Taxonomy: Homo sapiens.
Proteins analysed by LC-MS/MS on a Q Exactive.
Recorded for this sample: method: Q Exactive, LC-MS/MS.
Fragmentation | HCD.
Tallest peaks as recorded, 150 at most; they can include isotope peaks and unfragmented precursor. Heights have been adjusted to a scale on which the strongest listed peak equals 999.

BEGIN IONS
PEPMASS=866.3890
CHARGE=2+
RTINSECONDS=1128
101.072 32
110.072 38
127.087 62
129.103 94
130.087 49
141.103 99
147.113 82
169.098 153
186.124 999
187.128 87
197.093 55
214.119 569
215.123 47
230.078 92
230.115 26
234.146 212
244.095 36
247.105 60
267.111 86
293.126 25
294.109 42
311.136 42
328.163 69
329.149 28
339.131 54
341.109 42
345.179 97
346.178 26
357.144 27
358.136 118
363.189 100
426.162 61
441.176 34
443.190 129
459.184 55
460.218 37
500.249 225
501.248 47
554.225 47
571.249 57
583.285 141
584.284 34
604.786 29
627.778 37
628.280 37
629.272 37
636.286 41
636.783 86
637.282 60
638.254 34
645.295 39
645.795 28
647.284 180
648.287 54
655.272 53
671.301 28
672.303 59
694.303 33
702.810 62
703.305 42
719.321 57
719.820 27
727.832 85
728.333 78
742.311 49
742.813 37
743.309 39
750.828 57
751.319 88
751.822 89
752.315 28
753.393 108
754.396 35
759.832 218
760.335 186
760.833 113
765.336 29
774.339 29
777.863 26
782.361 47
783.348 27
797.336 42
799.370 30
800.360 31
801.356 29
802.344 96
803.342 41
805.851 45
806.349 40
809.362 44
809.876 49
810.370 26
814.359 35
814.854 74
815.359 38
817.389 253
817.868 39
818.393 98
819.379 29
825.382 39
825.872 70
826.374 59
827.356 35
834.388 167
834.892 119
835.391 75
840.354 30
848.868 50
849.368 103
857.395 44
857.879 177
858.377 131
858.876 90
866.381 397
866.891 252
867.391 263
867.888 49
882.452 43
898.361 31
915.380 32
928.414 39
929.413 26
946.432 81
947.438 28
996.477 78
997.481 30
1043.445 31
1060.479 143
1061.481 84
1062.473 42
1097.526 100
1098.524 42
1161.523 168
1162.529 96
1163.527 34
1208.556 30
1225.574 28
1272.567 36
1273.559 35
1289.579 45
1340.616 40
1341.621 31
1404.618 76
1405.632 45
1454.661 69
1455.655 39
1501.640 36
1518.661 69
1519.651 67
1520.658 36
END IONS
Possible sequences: {"NVNDQTNEGIM[Oxidation]HESK": 0.99}
Modifications: oxidation on M11; Elemental formula: C68H110N22O29S; Calculated monoisotopic mass: 1730.7530 Da; Mass error: +6.0 ppm; Matched intensity: 70%; Protein: Carbamoyl-phosphate synthase [ammonia], mitochondrial (CPS1, P31327); Species: Homo sapiens; Residues whose order the peaks leave open: G9-I10
Peak labels: a2 186.12, b2 214.12, y7 817.39, y4 500.25, y13++ 759.83, y2 234.15, y13++ M+1 760.34, y5 647.28, p-NH3++ 857.88, y10 1161.52, p-CH4SO++ 834.39, y9 1060.48, y5-CH4SO 583.29, p-NH3++ M+1 858.38, b4 443.19, p-CH4SO++ M+1 834.89, internal NDQ 358.14, y13++ M+2 760.83, y7-CH4SO 753.39, y3 363.19, y10-CH4SO 1097.53, y7 M+1 818.39, y3-H2O 345.18, y10 M+1 1162.53, y1-H2O 129.10, internal ND 230.08, p-NH3++ M+2 858.88, y13-NH3++ M+1 751.82, y13-NH3++ 751.32, a2 M+1 187.13, y11-NH3++ 636.78, internal HE 267.11, y13-CH4SO++ 727.83, y9 M+1 1061.48, y1 147.11, y8 946.43, y13-CH4SO++ M+1 728.33, y9-CH4SO 996.48, y12 1404.62, p-CH4SO++ M+2 835.39, y13 1518.66, y13-CH4SO 1454.66, b3 328.16, y12++ 702.81, b4-NH3 426.16, y11-NH3++ M+1 637.28, b6 672.30, b5 571.25, y13-H2O++ 750.83, internal NDQT 459.18, b2-NH3 197.09, y5 M+1 648.29, b6-NH3 655.27, y1-NH3 130.09, b5-NH3 554.23, b2 M+1 215.12, y11 1289.58, y12 M+1 1405.63, y14++ 809.36, b3-NH3 311.14, y10-CH4SO M+1 1098.52, y12++ M+1 703.31, y11-H2O++ 636.29, y12-CH4SO 1340.62, y11++ 645.30, y8-H2O 928.41, y13-CH4SO M+1 1455.66, imm. H 110.07, y5-H2O 629.27, internal DQ 244.10, y13-NH3 1501.64, y11-NH3 1272.57, y7-CH4SO M+1 754.40, y11-NH3 M+1 1273.56, y10 M+2 1163.53, y5-CH4SO M+1 584.28, y12-NH3++ 694.30, imm. Q 101.07, b8 915.38, y7-NH3 800.36, y9-NH3 1043.45, b8-NH3 898.36, y12-CH4SO M+1 1341.62, y9-CH4SO M+1 997.48, y7-NH3 M+1 801.36, internal VND 329.15, y8 M+1 947.44, y11++ M+1 645.80, y8-H2O M+1 929.41, internal QT 230.12